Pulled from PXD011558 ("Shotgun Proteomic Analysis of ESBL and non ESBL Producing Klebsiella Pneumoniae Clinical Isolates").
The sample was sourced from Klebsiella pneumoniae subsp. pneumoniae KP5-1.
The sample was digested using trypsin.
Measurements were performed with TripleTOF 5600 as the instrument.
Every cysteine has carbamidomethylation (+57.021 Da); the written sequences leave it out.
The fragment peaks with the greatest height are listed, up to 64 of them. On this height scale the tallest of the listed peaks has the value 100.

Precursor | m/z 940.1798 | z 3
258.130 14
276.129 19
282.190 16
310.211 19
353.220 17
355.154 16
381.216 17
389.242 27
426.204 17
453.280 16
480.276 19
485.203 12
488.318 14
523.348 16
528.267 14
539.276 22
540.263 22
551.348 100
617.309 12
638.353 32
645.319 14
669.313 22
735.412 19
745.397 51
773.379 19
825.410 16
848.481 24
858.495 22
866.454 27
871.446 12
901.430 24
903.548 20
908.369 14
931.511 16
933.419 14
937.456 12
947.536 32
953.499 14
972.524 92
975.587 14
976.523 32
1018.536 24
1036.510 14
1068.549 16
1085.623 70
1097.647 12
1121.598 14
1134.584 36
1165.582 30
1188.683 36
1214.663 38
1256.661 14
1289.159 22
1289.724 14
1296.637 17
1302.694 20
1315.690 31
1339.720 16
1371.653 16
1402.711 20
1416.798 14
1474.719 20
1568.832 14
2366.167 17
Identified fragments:
- y3 +IEK, 389.24
- y4 +V, 488.32
- y6 +EQ, 745.40
- y7 +I, 858.50
- y8 +N, 972.52
- y9 +L, 1085.62
- y10 +E, 1214.66
- y11 +T, 1315.69
- y12 +S, 1402.71
- y21(2+), 1134.58
- y24(2+) +PLV, 1289.16
- b6, 551.35
- b11, 976.52
- b13 +LV, 1188.68
- b15 +LD, 1416.80
- y9-NH3, 1068.55
- a6, 523.35
- internal-PLV, 310.21
- internal-PAAD, 355.15
- internal-PAADAL, 539.28
Top candidate: AVAPLVPAADALVLDSTELNIEQVIEK
Confidence: 99%
Other candidates: n/a
Modifications: none | Elemental formula: C126H212N30O42 | Precursor error: -7.1 ppm | Cleavages seen: 13 of 26 | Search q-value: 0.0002 | Organism: Klebsiella pneumoniae | Measured neutral mass: 2817.518 Da | Order not fixed by the main ion series: A1-A3, P4-V6, P7-A11, L12-V13, L14-D15, E22-Q23, I25-K27